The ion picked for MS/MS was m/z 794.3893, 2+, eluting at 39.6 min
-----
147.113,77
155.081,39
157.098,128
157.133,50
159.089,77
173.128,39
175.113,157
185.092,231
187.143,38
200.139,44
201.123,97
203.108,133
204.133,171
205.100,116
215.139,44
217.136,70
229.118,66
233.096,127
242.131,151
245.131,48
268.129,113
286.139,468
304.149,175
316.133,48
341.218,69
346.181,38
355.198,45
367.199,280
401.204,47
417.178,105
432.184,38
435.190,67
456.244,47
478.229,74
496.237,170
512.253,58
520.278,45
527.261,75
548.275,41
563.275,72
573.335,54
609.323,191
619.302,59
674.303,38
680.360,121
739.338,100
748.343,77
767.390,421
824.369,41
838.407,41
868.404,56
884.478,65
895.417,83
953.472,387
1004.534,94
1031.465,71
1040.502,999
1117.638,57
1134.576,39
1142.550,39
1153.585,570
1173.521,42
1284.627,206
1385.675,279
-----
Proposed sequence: TTTMLSWSALEYGK - 99%
Modifications: none; Elemental formula: C71H110N16O23S; Monoisotopic mass: 1586.7650 Da; Matched intensity: 71%; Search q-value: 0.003; Peptide ends: one end was not made by the enzyme; Stretches of unproven order: none
Marked peaks:
| m/z | ion |
|---|---|
| 147.11 | y1 |
| 159.09 | W immonium |
| 173.13 | internal LS-CO |
| 185.09 | b2-H2O |
| 201.12 | internal LS |
| 204.13 | y2 |
| 205.10 | internal TM-CO |
| 217.14 | internal ML-CO |
| 233.10 | internal TM |
| 245.13 | internal ML |
| 286.14 | b3-H2O |
| 304.15 | b3 |
| 346.18 | internal TML |
| 367.20 | y3 |
| 401.20 | internal SALE |
| 417.18 | b4-H2O |
| 432.18 | internal SWSA |
| 435.19 | b4 |
| 478.23 | y4-H2O |
| 496.24 | y4 |
| 520.28 | a5 |
| 548.28 | b5 |
| 609.32 | y5 |
| 680.36 | y6 |
| 767.39 | y7 |
| 953.47 | y8 |
| 1040.50 | y9 |
| 1153.59 | y10 |
| 1284.63 | y11 |
| 1385.68 | y12 |

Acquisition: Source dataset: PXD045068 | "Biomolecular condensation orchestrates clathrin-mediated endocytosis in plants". Sample source (organism): Arabidopsis thaliana. Conditions of this sample: strain: PSB-D; material: cell suspension culture. Proteolysis: trypsin. Spectrometer: Q Exactive.